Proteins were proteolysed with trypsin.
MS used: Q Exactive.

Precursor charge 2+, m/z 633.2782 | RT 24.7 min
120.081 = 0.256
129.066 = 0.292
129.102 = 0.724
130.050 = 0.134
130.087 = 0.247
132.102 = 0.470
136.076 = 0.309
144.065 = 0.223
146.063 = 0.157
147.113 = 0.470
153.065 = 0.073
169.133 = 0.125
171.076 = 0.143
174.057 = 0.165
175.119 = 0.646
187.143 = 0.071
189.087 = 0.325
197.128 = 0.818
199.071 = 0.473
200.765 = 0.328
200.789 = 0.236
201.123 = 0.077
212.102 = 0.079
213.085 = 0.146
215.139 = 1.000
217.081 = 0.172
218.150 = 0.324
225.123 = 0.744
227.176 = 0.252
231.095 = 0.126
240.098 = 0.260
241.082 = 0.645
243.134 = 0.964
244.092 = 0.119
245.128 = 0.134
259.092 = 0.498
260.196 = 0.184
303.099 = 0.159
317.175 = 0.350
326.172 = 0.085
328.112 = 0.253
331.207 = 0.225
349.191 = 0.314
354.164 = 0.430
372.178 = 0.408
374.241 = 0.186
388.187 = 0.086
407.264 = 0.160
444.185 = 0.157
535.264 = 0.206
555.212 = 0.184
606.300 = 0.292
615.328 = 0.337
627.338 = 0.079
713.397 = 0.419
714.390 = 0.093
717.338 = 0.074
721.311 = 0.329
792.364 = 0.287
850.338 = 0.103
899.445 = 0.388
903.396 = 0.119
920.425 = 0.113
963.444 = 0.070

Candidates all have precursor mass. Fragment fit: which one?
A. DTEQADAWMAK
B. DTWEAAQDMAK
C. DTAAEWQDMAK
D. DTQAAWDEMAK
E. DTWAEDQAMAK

A, peptide DTEQADAWMAK.

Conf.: 99%
Identified fragments: 147.11 -> y1, 218.15 -> y2, 349.19 -> y3, 535.26 -> y4, 606.30 -> y5, 792.36 -> y7, 920.43 -> y8, 217.08 -> b2, 129.10 -> y1-18, 130.09 -> y1-17, 201.12 -> y2-17, 903.40 -> y8-17, 199.07 -> b2-18, 328.11 -> b3-18, 189.09 -> a2, 444.19 -> internal-ADAW